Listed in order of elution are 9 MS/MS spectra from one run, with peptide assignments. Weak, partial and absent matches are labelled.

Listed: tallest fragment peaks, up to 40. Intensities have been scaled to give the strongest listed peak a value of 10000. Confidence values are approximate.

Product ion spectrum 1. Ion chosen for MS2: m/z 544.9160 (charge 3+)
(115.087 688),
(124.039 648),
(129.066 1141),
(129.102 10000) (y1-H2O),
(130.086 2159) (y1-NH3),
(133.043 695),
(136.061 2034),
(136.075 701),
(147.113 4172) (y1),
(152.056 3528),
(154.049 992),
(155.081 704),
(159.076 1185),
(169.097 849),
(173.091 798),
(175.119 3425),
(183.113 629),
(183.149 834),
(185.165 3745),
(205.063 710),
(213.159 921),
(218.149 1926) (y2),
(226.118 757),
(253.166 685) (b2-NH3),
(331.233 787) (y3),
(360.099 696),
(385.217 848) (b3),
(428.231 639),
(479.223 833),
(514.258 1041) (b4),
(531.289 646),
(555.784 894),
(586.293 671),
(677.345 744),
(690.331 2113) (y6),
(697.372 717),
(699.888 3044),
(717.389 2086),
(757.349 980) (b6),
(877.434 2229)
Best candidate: IRDEQDGEDDELAK 99%

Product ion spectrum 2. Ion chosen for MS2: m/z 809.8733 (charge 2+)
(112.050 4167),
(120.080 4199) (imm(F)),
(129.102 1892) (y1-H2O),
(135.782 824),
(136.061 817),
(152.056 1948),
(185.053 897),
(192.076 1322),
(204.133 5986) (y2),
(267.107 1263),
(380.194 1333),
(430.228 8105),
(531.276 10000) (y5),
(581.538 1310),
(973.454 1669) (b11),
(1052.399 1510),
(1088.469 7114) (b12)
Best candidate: GAFGGSGRPGEDPTEGK 60%

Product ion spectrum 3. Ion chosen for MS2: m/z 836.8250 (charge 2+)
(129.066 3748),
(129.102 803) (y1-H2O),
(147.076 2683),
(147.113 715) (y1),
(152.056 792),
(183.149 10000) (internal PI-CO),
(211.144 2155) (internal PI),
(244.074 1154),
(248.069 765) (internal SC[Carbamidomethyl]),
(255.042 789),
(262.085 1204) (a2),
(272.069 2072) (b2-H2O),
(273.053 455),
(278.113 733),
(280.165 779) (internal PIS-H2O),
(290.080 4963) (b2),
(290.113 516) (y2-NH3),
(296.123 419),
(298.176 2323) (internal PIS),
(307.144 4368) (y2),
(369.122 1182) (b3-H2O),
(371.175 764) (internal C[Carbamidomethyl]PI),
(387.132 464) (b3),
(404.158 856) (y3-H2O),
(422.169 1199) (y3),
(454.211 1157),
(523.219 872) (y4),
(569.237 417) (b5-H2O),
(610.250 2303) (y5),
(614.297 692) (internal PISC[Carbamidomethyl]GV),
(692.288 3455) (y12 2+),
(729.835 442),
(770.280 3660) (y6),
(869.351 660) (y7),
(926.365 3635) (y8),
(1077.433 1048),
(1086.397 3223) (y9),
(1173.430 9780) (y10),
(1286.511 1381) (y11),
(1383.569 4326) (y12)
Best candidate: EC[Carbamidomethyl]PISC[Carbamidomethyl]GVC[Carbamidomethyl]STDC[Carbamidomethyl]K 99%

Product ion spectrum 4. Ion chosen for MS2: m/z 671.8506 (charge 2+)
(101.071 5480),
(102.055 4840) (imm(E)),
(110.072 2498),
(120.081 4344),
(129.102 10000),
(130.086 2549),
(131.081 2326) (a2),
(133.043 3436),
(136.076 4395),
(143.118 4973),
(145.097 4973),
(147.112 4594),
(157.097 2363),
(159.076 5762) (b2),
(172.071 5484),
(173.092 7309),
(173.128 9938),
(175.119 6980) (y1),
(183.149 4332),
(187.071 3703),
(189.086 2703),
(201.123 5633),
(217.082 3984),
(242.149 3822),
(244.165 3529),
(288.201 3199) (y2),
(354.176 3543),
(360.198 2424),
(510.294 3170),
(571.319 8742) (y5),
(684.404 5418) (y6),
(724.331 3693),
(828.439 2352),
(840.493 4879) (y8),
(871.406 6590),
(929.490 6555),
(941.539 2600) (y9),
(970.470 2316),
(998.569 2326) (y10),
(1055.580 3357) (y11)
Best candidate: TGEGGTGVLPGELR 99%

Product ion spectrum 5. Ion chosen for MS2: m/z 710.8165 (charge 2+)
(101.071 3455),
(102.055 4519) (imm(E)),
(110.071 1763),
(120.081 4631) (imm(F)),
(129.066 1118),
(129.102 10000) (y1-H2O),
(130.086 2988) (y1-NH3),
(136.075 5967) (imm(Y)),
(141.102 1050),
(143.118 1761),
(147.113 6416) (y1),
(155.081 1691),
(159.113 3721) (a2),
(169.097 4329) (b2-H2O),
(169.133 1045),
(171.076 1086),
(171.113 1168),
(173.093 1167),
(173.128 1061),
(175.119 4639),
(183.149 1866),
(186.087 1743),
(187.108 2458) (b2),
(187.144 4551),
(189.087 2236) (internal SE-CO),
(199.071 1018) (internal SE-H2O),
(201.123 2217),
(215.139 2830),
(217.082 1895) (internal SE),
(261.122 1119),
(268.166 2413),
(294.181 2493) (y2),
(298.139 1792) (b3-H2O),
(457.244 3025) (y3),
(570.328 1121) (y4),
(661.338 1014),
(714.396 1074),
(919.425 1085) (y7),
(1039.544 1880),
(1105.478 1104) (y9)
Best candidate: VSEADSM[Oxidation]DLYFK 99%

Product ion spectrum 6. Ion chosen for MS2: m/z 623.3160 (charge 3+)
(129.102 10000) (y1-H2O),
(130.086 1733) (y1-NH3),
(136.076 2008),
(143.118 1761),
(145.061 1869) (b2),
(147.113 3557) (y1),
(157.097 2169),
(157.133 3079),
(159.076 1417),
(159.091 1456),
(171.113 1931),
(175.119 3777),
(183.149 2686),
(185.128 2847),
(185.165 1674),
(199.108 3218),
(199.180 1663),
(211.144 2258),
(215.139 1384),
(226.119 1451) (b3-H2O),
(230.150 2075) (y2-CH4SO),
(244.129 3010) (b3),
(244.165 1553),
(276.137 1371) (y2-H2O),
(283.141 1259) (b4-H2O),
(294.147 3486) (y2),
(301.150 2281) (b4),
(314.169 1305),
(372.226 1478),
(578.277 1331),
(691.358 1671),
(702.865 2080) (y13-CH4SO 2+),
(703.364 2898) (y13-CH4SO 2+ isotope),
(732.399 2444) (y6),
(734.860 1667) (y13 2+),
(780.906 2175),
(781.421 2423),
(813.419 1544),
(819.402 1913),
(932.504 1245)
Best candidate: SGVGVSSMGVM[Oxidation]KPDLIM[Oxidation]K 50%; or SGVGVSSM[Oxidation]GVMKPDLIM[Oxidation]K 40%
The peaks do not settle the modification site.

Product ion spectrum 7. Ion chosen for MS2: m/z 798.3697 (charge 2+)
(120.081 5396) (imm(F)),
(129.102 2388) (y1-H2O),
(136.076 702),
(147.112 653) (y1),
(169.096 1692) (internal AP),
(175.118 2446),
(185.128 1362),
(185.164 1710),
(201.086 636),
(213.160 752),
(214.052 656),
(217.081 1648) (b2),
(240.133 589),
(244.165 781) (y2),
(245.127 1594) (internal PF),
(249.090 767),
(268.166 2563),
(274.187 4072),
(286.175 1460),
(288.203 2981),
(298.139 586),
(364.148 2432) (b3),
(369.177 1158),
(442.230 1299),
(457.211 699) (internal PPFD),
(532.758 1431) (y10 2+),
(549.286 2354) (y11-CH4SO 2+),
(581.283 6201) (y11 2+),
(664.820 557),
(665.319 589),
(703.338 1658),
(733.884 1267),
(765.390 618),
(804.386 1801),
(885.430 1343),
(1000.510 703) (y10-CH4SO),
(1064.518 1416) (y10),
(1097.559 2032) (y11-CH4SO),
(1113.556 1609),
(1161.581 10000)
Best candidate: TDFAPPFDAATAM[Oxidation]PK 90%

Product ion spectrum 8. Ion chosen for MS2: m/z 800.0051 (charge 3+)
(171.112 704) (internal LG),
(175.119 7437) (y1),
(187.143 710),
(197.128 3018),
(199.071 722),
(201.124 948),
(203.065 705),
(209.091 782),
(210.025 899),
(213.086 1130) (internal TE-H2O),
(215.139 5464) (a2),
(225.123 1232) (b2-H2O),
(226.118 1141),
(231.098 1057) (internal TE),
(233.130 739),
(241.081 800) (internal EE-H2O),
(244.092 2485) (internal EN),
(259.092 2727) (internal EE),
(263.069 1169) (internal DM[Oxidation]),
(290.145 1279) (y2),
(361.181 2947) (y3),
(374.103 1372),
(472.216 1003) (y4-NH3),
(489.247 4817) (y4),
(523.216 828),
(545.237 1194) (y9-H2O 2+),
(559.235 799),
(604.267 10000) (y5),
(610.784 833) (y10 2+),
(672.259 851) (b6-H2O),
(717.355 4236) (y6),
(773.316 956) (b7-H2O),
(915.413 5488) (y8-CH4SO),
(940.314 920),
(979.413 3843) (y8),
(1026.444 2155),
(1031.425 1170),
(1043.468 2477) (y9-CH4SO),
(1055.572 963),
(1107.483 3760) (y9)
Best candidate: ELGENM[Oxidation]TEEELQDM[Oxidation]IDQADR 90%

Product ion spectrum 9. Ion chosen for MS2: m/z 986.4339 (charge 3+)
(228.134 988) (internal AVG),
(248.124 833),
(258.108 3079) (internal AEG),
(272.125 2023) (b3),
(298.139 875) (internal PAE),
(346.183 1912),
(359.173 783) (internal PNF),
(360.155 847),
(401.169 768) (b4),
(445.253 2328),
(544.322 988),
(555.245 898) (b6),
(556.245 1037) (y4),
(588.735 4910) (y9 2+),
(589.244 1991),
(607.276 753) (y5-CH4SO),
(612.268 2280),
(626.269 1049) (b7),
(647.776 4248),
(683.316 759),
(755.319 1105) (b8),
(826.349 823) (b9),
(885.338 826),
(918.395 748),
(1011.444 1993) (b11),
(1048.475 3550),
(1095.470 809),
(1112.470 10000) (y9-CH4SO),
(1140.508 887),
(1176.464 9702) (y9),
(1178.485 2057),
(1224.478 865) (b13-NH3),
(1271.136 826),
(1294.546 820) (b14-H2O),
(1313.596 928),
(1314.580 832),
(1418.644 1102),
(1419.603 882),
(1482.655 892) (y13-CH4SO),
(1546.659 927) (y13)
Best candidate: AEAEGPAEANAETAVGAELPNFM[Oxidation]DDFM[Oxidation]K 90%

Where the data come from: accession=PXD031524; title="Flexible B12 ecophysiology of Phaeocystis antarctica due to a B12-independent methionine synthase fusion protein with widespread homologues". Organism of origin: Phaeocystis antarctica. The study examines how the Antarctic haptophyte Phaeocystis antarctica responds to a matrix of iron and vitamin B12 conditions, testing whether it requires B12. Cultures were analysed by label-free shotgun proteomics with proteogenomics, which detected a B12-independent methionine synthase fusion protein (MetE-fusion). The digest was prepared with trypsin. The experiment used Q Exactive as its mass spectrometer.